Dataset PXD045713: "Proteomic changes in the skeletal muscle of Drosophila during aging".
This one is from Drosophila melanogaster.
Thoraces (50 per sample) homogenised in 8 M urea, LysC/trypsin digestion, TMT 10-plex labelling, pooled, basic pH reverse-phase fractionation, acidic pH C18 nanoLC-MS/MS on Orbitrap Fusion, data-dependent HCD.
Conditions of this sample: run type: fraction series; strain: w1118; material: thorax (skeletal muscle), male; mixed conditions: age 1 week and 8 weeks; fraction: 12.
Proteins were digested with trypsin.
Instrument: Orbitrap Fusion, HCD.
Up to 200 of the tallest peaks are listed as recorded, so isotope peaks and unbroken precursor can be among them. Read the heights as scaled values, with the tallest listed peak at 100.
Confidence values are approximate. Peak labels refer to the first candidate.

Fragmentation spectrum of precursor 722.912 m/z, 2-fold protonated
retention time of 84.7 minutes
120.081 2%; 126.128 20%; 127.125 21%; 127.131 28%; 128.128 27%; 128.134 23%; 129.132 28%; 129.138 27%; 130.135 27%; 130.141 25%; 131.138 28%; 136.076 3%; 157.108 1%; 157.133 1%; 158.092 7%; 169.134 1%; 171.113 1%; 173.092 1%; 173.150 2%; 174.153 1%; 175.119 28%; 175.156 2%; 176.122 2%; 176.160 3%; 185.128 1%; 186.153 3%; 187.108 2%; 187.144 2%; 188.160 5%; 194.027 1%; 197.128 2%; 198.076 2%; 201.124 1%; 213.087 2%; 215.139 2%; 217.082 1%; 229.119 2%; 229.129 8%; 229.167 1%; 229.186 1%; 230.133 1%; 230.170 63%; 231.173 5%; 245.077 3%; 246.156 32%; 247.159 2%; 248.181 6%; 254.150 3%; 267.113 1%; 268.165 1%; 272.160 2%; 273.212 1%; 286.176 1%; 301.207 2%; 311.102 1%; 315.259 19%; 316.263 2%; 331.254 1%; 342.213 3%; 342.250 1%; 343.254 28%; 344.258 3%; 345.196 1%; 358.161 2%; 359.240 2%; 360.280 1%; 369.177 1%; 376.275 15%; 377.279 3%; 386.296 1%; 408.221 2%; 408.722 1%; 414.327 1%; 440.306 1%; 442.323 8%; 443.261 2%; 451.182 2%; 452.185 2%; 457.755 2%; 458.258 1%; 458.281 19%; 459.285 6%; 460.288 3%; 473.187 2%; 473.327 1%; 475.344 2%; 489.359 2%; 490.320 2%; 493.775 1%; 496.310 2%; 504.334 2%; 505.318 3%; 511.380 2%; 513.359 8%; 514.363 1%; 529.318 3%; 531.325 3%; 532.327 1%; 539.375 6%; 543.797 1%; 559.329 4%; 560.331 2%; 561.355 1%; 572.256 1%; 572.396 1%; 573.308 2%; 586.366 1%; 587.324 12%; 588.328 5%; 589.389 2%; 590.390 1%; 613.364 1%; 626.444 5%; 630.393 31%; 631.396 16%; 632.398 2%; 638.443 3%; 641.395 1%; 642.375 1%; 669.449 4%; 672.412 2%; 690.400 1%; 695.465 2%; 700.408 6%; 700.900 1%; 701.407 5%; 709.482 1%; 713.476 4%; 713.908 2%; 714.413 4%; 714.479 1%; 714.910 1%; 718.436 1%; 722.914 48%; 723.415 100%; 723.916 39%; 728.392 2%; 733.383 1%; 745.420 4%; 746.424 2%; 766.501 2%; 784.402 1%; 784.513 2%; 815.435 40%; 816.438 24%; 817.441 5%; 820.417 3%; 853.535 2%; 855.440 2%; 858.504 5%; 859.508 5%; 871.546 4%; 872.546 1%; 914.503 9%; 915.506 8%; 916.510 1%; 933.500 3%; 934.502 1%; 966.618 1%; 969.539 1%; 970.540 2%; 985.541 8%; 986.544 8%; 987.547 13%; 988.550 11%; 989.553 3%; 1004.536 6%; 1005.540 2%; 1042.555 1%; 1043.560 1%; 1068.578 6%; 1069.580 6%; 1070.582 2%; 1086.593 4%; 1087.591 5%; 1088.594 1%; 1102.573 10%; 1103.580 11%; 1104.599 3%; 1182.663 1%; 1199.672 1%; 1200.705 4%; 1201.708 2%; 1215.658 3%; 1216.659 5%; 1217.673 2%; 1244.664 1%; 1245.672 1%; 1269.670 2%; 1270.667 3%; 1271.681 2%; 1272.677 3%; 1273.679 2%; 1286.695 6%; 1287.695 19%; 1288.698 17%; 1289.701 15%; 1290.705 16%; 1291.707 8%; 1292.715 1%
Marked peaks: reporter ion (126.13), reporter ion (127.13), reporter ion (127.13), reporter ion (128.13), reporter ion (128.13), reporter ion (129.13), reporter ion (129.14), reporter ion (130.14), reporter ion (130.14), reporter ion (131.14), y1-H2O (157.11), int(LA-CO) (157.13), y1-NH3 (158.09), int(VA) (171.11), int(AT) (173.09), y1 (175.12), y1 isotope (176.12), int(LA) (185.13), int(TL-CO) (187.14), int(TL-H2O) (197.13), int(ID-CO) (201.12), int(TL) (215.14), int(DE-CO) (217.08), int(ID) (229.12), y2-NH3 (229.13), y2-NH3 isotope (230.13), whole tag (230.17), whole tag isotope (231.17), int(DE) (245.08), y2 (246.16), y2 isotope (247.16), int(VAT-H2O) (254.15), int(ATL-H2O) (268.17), int(VAT) (272.16), int(ATL) (286.18), a1 (315.26), a1 isotope (316.26), y3-NH3 (342.21), b1 (343.25), b1 isotope (344.26), int(DEI) (358.16), y3 (359.24), y4-NH3 (443.26), b2 (458.28), b2 isotope (459.29), b2 2nd isotope (460.29), int(DEID) (473.19), y5 (531.33), y5 isotope (532.33), a3 (559.33), a3 isotope (560.33), b3 (587.32), b3 isotope (588.33), y6-NH3 (613.36), y6 (630.39), y6 isotope (631.40), y6 2nd isotope (632.40), a4 (672.41), b4 (700.41), b4 isotope (701.41), prec-H2O 2+ (713.91), prec 2+ (722.91), y7-NH3 (728.39), y7 (745.42), y7 isotope (746.42), b5 (815.44), b5 isotope (816.44), b5 2nd isotope (817.44), y8 (858.50), y8 isotope (859.51), b6 (914.50), b6 isotope (915.51), b6 2nd isotope (916.51), y9-H2O (969.54), b7 (985.54), b7 isotope (986.54), y9 (987.55), y9 isotope (988.55), y9 2nd isotope (989.55), b8-H2O (1068.58), b8-H2O isotope (1069.58), b8-H2O 2nd isotope (1070.58), b8 (1086.59), b8 isotope (1087.59), b8 2nd isotope (1088.59), y10 (1102.57), y10 isotope (1103.58), b9 (1199.67)
Putative peptide: [TMT6plex]-IDEIDVATLAR
Est. probability: 99%
Theoretical neutral mass: 1443.8136 Da
Intensity explained: 65%
Measured neutral mass: 1443.809 Da